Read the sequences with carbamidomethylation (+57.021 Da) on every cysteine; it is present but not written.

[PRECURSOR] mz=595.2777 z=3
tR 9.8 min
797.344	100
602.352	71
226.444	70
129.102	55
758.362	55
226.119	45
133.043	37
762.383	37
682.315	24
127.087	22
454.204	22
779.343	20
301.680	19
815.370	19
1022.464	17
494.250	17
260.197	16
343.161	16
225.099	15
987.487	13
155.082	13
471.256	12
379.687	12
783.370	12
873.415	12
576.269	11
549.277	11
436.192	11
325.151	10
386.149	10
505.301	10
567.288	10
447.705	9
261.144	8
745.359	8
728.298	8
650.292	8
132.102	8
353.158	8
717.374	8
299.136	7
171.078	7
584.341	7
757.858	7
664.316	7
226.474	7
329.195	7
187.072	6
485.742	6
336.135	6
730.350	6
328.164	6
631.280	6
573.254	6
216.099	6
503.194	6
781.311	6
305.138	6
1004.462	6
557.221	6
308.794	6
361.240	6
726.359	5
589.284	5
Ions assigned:
132.102  y1
133.043  imm C(cam)
216.099  internal-SQ
225.099  b2
226.119  internal-PQ
260.197  y2
301.680  y6^2+
336.135  b3-17
343.161  internal-PSGT
353.158  b3
361.240  y3
386.149  internal-PQC
436.192  b4-18
447.705  b8^2+
454.204  b4
471.256  internal-PSGTK
485.742  y9-17^2+
494.250  y9^2+
505.301  y5
549.277  b5-18
567.288  b5
584.341  y6-18
589.284  precursor-18^3+
602.352  y6
682.315  b6
745.359  y7-17
762.383  y7
779.343  b7-18
797.344  b7
815.370  y15-17^2+
873.415  y8-17
987.487  y9
1022.464  b9
Best match: HSQTIDDPQCPSGTKI 90%
Elemental formula: C73H118N22O28S; Theoretical neutral mass: 1782.8207 Da; Bonds covered: 13 of 15; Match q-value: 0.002; Protein match: Collagen alpha-1(IV) chain (COL4A1, P02462); Peptide ends: one end was not made by the enzyme; Stretches of unproven order: H1-S2, S12-G13

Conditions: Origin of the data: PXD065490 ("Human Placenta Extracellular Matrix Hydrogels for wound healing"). The sample is from Homo sapiens. The protein sample was treated with trypsin for digestion. The measurements were made on Orbitrap Exploris 480.